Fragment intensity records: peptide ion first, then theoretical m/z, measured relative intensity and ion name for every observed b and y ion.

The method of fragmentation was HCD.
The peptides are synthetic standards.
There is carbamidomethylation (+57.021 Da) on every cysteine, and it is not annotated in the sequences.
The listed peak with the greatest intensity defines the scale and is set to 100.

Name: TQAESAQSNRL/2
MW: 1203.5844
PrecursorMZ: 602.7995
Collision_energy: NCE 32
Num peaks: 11
230.114 52 b_2
288.203 2 y_2
301.151 15 b_3
402.246 2 y_3
430.193 3 b_4
489.278 11 y_4
617.337 14 y_5
688.374 15 y_6
775.406 42 y_7
904.448 35 y_8
975.485 100 y_9

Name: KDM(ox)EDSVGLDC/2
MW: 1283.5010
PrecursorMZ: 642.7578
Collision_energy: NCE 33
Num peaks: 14
179.048 100 y_1
244.129 5 b_2
294.075 99 y_2
391.165 2 b_3
407.159 4 y_3
464.181 4 y_4
520.207 4 b_4
563.249 2 y_5
635.234 11 b_5
722.266 9 b_6
821.335 10 b_7
878.356 15 b_8
991.440 7 b_9
1106.467 7 b_10

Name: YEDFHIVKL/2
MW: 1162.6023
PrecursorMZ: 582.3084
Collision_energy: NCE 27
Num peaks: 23
132.102 13 y_1
260.197 81 y_2
293.113 57 b_2
305.208 2 y_5++
346.637 1 b_5++
359.265 24 y_3
378.742 5 y_6++
403.179 6 b_6++
408.140 34 b_3
436.255 20 y_7++
452.714 1 b_7++
472.349 17 y_4
500.777 19 y_8++
516.761 27 b_8++
555.209 3 b_4
609.408 26 y_5
692.267 44 b_5
756.477 21 y_6
805.352 66 b_6
871.504 90 y_7
904.420 100 b_7
1000.546 40 y_8
1032.515 8 b_8

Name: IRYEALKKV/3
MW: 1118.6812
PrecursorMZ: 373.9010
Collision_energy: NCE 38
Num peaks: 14
118.086 6 y_1
244.184 3 y_4++
246.181 68 y_2
270.192 83 b_2
279.702 2 y_5++
281.653 3 b_4++
374.276 26 y_3
433.256 27 b_3
487.360 5 y_4
558.397 3 y_5
562.298 100 b_4
633.336 53 b_5
746.420 11 b_6
874.515 11 b_7

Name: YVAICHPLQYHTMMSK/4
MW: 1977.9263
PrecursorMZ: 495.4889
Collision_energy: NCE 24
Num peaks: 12
263.139 10 b_2
412.535 1 y_10+++
496.226 1 y_4
511.565 7 y_12+++
549.260 7 y_13+++
572.939 100 y_14+++
597.273 2 y_5
605.962 13 y_15+++
618.299 8 y_10++
686.829 5 y_11++
766.844 9 y_12++
823.386 2 y_13++

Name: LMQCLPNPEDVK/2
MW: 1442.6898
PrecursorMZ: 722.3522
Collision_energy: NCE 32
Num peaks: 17
147.113 10 y_1
245.132 11 b_2
246.181 12 y_2
361.208 6 y_3
373.190 11 b_3
399.703 6 y_7++
490.251 2 y_4
533.221 9 b_4
587.304 45 y_5
600.290 2 y_10++
646.305 3 b_5
701.346 7 y_6
798.399 100 y_7
911.483 19 y_8
1071.514 22 y_9
1199.573 7 y_10
1330.613 1 y_11

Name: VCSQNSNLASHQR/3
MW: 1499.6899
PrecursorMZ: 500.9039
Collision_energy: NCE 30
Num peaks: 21
175.119 11 y_1
260.106 37 b_2
264.138 6 y_4++
299.656 7 y_5++
303.178 16 y_2
356.198 8 y_6++
413.220 3 y_7++
440.236 18 y_3
456.736 8 y_8++
513.757 22 y_9++
527.268 55 y_4
577.787 11 y_10++
598.306 74 y_5
621.303 100 y_11++
701.318 71 y_12++
711.390 23 y_6
790.315 3 b_7
825.433 14 y_7
903.399 2 b_8
912.465 17 y_8
1026.508 29 y_9

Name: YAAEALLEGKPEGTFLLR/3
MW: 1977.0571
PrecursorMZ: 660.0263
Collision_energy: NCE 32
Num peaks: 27
175.119 10 y_1
235.108 50 b_2
288.203 4 y_2
306.145 12 b_3
435.187 4 b_4
466.764 11 y_8++
506.225 2 b_5
530.811 5 y_9++
548.355 2 y_4
559.322 7 y_10++
619.309 3 b_6
623.843 12 y_11++
680.385 25 y_12++
706.425 12 y_6
732.393 1 b_7
736.927 22 y_13++
772.446 32 y_14++
835.467 6 y_7
836.967 21 y_15++
872.486 61 y_16++
908.004 26 y_17++
932.520 100 y_8
1060.615 5 y_9
1117.636 25 y_10
1246.679 18 y_11
1359.763 10 y_12
1472.847 1 y_13

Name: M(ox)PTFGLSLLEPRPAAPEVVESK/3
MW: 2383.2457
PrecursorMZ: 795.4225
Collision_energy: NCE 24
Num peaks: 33
147.113 3 y_1
234.145 14 y_2
245.095 35 b_2
346.143 9 b_3
363.187 5 y_3
462.256 1 y_4
493.212 9 b_4
550.233 3 b_5
561.324 3 y_5
640.354 61 y_12++
663.317 6 b_6
679.860 1 b_12++
704.875 20 y_13++
750.349 1 b_7
761.417 27 y_14++
787.420 4 y_7
799.424 3 b_15++
817.959 19 y_15++
861.475 72 y_16++
863.433 3 b_8
912.472 6 b_17++
918.017 18 y_17++
946.528 100 y_18++
962.006 5 b_18++
976.517 3 b_9
1011.540 4 b_19++
1020.062 53 y_19++
1026.547 3 y_10
1070.586 49 y_20++
1076.061 6 b_20++
1105.560 8 b_10
1119.112 19 y_21++
1279.700 3 y_12

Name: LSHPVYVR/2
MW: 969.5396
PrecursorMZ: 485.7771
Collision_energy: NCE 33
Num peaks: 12
175.119 11 y_1
201.123 2 b_2
317.190 6 y_5++
338.182 11 b_3
385.719 14 y_6++
429.235 3 y_7++
435.235 1 b_4
437.251 4 y_3
536.319 6 y_4
633.372 100 y_5
770.431 5 y_6
857.463 2 y_7

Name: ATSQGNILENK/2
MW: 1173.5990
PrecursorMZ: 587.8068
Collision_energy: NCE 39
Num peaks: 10
147.113 32 y_1
173.092 49 b_2
261.156 100 y_2
390.198 45 y_3
503.282 82 y_4
616.366 21 y_5
730.409 13 y_6
787.431 69 y_7
915.489 7 y_8
1002.521 19 y_9

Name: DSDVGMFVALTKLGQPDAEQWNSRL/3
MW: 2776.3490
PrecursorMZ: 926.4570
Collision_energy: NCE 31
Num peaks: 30
203.066 13 b_2
288.203 2 y_2
318.093 100 b_3
375.235 9 y_3
417.162 15 b_4
474.183 31 b_5
489.278 13 y_4
605.224 23 b_6
608.291 39 y_10++
675.357 22 y_5
752.292 18 b_7
803.416 19 y_6
821.421 19 y_14++
851.360 10 b_8
871.945 21 y_15++
922.398 7 b_9
928.487 14 y_16++
932.458 10 y_7
964.005 34 y_17++
1003.496 25 y_8
1013.539 25 y_18++
1087.074 29 y_19++
1118.522 8 y_9
1136.529 3 b_11
1152.594 7 y_20++
1215.575 64 y_10
1230.639 3 y_22++
1343.634 6 y_11
1400.655 16 y_12
1513.739 5 y_13